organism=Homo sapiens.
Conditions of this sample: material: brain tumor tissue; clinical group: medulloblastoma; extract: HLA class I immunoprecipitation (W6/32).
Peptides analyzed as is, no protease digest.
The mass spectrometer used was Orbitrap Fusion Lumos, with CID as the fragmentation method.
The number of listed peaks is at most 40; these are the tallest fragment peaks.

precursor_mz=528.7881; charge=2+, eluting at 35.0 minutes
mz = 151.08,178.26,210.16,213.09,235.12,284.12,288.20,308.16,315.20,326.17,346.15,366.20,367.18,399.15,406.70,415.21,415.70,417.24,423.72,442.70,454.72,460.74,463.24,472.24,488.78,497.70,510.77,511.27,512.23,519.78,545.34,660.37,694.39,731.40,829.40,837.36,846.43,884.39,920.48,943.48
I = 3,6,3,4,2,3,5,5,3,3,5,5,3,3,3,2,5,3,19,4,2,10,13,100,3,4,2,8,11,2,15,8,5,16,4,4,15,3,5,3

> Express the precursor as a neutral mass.
That works out to 1055.562 Da: (m/z − 1.00728) × 2.

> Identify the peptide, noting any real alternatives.
LPDADKERL
Probability correct: 99%

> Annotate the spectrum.
y8(2+) 472.24
y7(2+) 423.72
y6 731.40
y4 545.34
y7 846.43
b8(2+) 463.24
b5 512.23
y5 660.37
b3-H2O 308.16
y6(2+) 366.20
y2 288.20
y7-NH3 829.40
int. PD 213.09
int. PDAD 399.15
b3 326.17
y3 417.24
y8 943.48
int. PDA 284.12
y7-NH3(2+) 415.21
b8-NH3(2+) 454.72
p-H2O(2+) 519.78

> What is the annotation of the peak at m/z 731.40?
m/z 731.40 represents y6, namely the last 6 residues (ADKERL), charge 1+.